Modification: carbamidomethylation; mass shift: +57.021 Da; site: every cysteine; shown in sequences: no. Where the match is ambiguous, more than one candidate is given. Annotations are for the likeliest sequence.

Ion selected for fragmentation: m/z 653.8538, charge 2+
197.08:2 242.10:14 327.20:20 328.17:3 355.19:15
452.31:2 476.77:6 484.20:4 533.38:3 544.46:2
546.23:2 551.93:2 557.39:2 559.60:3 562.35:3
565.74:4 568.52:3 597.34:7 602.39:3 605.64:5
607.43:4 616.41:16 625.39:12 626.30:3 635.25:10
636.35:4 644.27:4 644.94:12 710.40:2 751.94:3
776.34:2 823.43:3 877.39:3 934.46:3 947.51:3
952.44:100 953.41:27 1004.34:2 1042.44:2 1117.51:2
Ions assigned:
y5: 484.20
y6 +I: 597.34
y9 +PEE: 952.44
y9^2+: 476.77
y10^2+ +I: 533.38
b3 +IGA: 242.10
b4 +I: 355.19
b5 +P: 452.31
b7 +EE: 710.40
b8 +I: 823.43
b12^2+: 616.41
y9-18: 934.46
a4: 327.20
precursor-18^2+: 644.94
y9 iso1: 953.41
Match: IGAIPEEIGHLTG (99%)
PTMs: none
Monoisotopic mass: 1305.6929 Da
Precursor mass error: +0.1 ppm
Backbone bonds with an ion: 6 of 12
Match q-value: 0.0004
Measured neutral mass: 1305.693 Da

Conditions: Sample conditions: run type: standard; material: synthetic tryptic peptide pool. The peptide ions were fragmented by CID; the mass spectrometer was Orbitrap Fusion ETD. Fragment tolerance: 0.5 m/z. No biological sample was used; the peptides were synthesised.